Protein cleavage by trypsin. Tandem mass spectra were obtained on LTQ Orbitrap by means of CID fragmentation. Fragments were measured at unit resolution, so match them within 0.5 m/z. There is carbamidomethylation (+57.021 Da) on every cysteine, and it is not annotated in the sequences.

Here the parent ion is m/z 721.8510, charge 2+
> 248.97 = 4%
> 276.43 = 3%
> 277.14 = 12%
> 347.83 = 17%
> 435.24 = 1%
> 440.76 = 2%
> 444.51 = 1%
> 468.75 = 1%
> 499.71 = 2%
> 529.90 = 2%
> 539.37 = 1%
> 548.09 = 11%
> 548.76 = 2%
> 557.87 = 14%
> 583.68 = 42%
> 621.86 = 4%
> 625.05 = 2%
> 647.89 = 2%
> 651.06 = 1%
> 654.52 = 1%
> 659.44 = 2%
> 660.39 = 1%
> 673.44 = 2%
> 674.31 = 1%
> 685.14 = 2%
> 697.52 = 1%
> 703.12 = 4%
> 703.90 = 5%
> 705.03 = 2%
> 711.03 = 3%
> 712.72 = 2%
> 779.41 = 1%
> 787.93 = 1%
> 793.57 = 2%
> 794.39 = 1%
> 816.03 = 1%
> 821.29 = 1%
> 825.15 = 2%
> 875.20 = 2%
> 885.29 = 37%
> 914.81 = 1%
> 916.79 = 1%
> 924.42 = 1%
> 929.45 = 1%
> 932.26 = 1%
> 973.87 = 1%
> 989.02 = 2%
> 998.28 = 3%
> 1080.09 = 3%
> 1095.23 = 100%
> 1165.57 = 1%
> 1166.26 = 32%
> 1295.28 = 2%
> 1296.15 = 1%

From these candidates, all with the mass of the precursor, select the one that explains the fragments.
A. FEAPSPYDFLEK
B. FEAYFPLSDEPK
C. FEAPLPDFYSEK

C fits best. Tally of matched b and y ions: 13 for A, 10 for B and 16 for C.

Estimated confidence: very strong
Ion assignments: 1095.23 y9; 583.68 y10^2+; 885.29 y7; 1166.26 y10; 347.83 b3; 557.87 b5; 277.14 b2; 548.09 y9^2+; 248.97 a2; 998.28 y8; 1080.09 b9; 499.71 y8^2+